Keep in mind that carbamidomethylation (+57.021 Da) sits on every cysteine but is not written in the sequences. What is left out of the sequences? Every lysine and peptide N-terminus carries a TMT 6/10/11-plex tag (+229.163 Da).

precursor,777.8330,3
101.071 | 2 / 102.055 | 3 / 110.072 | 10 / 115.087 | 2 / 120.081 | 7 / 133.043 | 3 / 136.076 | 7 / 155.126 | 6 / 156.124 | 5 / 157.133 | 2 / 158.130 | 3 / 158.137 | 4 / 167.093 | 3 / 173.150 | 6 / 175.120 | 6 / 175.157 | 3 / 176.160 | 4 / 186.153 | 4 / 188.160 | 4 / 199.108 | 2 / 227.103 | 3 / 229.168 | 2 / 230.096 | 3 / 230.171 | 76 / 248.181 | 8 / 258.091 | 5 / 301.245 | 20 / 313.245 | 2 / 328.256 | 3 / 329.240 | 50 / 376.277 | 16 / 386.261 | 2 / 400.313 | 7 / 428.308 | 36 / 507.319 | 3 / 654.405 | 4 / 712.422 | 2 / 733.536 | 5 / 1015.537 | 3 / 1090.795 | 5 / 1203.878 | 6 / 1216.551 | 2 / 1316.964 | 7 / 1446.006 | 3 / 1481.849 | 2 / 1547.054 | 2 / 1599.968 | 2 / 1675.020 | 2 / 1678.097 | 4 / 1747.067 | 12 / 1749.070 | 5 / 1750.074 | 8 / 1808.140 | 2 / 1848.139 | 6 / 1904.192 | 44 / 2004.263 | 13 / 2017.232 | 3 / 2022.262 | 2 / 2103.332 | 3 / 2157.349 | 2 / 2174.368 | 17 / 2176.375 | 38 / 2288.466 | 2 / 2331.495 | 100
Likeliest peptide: VVPEMTEILKKK
Assignment confidence: 0.99
Could also be: n/a
Elemental formula: C96[13C]16H195N19[15N]4O26S; Monoisotopic mass: 2330.4783 Da; Precursor mass error: -0.5 ppm; Bonds covered: 10 of 11; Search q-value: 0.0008; Protein's organism: Homo sapiens; Precursor neutral mass: 2330.477 Da
Fragment matches:
102.055	immonium E
230.171	tag ion
301.245	a1
329.240	b1
376.277	y1
400.313	a2
428.308	b2
654.405	b4
733.536	y2
1015.537	b7
1090.795	y3
1203.878	y4
1316.964	y5
1446.006	y6
1547.054	y7
1678.097	y8
1904.192	y10
2331.495	precursor

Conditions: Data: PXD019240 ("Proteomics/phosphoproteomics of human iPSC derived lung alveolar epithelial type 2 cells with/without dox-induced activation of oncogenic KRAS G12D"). Material from Homo sapiens was analysed. The sample: strain: iPSC line with NKX2-1 GFP and SFTPC tdTomato reporters; material: iPSC-derived alveolar epithelial type 2 cells; genotype: doxycycline-inducible KRAS G12D in AAVS1; extract: whole proteome; tmt mix: doxycycline vs vehicle. The proteins underwent trypsin digestion. Run on Q Exactive HF-X. Charge deconvolution was applied to those fragments whose charge was readable.